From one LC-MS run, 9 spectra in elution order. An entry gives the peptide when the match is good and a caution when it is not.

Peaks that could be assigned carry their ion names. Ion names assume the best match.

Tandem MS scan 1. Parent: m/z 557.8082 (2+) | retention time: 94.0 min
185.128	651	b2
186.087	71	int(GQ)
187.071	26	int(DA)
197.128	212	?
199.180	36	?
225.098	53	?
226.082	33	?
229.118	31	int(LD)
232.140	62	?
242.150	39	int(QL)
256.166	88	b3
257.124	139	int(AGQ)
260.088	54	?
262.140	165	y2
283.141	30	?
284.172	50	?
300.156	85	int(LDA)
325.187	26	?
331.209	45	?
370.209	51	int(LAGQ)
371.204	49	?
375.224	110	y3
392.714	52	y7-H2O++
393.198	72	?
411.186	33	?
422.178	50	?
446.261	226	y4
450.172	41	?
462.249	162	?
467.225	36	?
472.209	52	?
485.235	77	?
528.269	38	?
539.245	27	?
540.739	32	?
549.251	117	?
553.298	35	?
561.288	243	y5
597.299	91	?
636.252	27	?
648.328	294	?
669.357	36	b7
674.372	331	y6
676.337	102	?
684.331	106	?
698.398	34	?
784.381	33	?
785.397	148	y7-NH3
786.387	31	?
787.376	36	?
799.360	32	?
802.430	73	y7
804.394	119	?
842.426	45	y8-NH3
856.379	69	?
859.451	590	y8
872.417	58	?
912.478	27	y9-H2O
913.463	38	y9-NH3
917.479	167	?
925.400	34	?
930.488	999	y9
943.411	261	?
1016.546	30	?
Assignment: ALAGQLDALDK [99%]
PTMs: none
Neutral mass: 1113.602 Da

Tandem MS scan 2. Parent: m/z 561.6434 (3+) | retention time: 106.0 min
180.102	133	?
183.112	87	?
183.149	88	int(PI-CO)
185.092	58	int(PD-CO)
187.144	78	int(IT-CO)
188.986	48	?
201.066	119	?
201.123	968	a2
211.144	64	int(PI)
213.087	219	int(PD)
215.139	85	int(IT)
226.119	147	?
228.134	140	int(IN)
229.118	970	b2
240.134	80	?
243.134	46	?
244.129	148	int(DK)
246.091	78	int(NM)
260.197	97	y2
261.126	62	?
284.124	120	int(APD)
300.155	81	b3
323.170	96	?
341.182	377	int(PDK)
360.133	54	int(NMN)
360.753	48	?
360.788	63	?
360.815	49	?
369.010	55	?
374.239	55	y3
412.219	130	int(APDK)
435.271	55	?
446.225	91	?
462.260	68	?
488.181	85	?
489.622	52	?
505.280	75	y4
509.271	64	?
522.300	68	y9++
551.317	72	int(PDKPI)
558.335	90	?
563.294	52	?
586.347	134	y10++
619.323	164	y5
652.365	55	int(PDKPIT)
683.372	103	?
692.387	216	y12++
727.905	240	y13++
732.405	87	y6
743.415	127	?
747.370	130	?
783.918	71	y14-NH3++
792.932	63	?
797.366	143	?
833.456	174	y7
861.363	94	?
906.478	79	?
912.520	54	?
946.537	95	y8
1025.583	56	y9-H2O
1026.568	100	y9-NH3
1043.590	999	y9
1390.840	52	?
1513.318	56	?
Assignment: VEAPDKPITINMNIK [99%]
PTMs: none
Neutral mass: 1681.908 Da

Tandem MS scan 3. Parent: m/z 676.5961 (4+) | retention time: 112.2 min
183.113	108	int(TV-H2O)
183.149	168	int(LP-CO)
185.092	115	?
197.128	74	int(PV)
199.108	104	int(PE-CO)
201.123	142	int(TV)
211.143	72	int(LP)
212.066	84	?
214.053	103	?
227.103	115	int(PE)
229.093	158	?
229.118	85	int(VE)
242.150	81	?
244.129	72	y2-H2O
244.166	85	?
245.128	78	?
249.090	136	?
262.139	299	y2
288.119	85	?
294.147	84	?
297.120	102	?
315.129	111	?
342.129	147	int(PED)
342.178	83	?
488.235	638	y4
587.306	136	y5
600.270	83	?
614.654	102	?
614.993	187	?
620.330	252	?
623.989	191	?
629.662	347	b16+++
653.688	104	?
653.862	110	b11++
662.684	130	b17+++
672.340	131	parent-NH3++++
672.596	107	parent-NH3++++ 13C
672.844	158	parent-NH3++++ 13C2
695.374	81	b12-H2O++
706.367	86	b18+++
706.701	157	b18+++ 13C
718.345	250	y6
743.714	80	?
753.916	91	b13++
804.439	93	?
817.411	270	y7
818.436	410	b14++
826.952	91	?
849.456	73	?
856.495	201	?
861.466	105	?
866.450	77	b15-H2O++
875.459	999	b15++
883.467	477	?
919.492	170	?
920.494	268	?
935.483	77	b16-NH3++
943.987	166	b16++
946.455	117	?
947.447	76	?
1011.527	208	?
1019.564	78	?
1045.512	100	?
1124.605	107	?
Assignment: RPVELPERETVTVENHVMVPEDK [90%]
PTMs: none
Neutral mass: 2702.355 Da

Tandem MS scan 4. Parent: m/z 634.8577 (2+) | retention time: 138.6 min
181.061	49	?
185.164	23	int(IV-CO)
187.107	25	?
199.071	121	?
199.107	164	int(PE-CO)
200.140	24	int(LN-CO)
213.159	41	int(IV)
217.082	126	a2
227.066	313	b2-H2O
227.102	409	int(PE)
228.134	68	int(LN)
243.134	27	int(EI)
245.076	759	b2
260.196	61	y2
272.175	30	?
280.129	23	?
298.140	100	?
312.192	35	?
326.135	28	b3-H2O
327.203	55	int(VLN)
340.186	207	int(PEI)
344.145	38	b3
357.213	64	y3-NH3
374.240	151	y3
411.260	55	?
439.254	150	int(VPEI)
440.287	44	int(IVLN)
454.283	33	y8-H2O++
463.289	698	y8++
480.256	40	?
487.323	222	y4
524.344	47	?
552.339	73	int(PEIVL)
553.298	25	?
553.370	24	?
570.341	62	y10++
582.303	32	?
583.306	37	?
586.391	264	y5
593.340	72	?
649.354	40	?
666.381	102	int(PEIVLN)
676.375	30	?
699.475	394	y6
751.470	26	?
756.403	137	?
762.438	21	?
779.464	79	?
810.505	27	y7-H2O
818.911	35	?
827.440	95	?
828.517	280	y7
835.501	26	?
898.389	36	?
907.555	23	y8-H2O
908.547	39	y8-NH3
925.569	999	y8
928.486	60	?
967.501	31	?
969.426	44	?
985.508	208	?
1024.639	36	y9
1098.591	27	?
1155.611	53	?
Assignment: EDVPEIVLNLK [99%]
PTMs: none
Neutral mass: 1267.701 Da

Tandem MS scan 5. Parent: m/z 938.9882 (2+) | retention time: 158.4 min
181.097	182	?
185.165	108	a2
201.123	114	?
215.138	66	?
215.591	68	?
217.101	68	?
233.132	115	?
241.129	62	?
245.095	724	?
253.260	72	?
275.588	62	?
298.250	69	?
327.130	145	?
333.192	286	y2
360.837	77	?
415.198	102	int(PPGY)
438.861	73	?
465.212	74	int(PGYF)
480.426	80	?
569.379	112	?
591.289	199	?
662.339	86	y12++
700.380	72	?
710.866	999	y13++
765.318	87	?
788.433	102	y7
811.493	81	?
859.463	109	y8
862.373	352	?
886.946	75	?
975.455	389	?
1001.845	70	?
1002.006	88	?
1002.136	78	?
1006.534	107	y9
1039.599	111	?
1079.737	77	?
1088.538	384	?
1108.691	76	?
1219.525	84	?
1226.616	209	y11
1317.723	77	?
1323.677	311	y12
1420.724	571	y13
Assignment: LVPM(ox)PPGYFAGGDILWK [90%]
PTMs: oxidation on M4
Neutral mass: 1875.962 Da

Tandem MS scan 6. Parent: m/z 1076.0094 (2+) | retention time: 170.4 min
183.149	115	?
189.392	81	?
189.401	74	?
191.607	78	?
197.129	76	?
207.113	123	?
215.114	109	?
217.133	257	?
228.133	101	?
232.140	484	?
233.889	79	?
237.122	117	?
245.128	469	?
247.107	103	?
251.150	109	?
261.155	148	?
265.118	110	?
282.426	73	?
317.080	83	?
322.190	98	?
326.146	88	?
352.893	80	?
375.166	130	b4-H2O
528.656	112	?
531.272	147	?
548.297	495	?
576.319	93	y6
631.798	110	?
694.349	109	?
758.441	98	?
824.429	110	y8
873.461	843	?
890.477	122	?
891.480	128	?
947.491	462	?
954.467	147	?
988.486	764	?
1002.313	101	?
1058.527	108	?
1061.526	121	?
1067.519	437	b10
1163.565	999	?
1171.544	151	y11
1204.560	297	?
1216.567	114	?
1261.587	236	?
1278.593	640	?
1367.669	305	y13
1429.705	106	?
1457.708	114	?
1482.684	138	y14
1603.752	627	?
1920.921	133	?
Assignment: AGYTYLDPVSEMTFGGLAMK [90%]
PTMs: none
Neutral mass: 2150.004 Da

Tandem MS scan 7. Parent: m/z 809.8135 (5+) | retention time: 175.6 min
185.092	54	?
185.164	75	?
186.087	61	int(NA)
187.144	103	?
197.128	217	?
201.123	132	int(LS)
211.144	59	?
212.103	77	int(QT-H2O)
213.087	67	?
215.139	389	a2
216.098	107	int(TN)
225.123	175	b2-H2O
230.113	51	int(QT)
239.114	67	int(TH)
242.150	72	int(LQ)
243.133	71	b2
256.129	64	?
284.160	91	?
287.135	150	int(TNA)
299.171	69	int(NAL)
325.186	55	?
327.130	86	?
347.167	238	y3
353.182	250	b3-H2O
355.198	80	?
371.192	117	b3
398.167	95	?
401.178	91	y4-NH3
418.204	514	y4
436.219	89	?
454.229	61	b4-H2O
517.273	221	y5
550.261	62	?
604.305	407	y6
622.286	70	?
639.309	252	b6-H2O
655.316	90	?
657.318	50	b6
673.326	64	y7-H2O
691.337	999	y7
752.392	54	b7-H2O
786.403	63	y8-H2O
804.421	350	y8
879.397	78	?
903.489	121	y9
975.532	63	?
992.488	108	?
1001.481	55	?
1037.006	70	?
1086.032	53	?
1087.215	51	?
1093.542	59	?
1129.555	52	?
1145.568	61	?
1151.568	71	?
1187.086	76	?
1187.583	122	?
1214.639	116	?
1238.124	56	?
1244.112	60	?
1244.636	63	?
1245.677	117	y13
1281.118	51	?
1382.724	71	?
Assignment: ELQTNALSTISLLTHTANTMEQQHHGTIAVISSVAGDR [90%]
PTMs: none
Neutral mass: 4044.031 Da

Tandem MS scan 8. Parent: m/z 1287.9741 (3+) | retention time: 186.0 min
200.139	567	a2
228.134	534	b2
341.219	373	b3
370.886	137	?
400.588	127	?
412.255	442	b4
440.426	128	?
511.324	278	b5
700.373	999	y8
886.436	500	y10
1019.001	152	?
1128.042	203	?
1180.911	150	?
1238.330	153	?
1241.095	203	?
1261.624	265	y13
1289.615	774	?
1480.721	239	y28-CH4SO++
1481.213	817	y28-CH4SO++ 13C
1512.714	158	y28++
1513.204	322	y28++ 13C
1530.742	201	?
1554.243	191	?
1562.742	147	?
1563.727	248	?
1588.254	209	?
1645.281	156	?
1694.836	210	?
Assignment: NILAVLDVPTM(ox)AQPEAFIQFRDDLFDADGGIGPGSR [60%]
Neutral mass: 3860.900 Da

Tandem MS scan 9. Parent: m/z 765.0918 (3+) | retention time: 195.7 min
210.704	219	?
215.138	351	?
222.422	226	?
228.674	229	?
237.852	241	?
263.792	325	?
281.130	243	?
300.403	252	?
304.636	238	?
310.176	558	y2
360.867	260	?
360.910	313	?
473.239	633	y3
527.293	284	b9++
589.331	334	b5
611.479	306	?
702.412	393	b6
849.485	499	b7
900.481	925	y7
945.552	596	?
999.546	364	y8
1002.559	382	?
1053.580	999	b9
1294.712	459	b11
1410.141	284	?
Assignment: KLYSPIFFGLQVLQSVYYK [90%]
PTMs: none
Neutral mass: 2292.254 Da

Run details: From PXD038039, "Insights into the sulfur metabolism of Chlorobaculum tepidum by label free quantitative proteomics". Origin (species): Chlorobaculum tepidum TLS. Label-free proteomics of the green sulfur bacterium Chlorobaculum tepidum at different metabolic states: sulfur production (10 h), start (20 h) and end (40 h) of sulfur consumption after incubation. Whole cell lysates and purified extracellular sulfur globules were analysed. Enzyme: trypsin. The fragments were produced by HCD.